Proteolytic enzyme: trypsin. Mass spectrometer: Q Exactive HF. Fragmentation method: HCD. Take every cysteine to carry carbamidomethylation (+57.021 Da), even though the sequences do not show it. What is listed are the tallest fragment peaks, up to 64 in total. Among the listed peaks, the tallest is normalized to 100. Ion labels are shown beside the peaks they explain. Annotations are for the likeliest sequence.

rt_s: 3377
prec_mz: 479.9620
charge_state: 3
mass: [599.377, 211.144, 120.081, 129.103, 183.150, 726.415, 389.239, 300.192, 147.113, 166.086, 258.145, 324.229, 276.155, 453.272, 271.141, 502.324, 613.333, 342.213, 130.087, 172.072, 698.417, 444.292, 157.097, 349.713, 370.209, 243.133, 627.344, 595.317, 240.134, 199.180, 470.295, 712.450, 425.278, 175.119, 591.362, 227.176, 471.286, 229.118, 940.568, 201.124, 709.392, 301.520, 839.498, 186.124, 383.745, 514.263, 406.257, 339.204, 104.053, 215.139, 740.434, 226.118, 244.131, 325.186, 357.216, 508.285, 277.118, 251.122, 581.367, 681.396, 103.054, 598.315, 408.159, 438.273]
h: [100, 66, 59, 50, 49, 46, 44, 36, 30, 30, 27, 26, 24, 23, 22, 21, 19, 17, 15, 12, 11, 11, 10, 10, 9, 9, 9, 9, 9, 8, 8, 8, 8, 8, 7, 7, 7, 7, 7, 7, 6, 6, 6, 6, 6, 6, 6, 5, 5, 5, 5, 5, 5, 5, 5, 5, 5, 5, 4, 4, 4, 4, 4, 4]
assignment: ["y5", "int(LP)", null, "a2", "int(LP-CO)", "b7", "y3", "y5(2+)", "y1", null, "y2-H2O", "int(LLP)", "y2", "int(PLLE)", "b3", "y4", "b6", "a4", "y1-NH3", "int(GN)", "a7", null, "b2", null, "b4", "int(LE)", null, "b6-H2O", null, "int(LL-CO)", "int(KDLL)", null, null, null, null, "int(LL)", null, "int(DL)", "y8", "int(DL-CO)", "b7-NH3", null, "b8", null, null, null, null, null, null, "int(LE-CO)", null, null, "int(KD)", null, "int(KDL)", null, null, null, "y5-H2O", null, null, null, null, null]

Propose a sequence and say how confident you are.
VGNVKDLLPLLEK (confidence 0.99)

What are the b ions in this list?
b2, b3, b4, b6, b7 and b8.

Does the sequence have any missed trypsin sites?
The enzyme failed to cut after K5, giving a count of 1.

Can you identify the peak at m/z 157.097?
m/z: 157.097 | Ion: b2 | Description: the first 2 residues (VG), charge 1+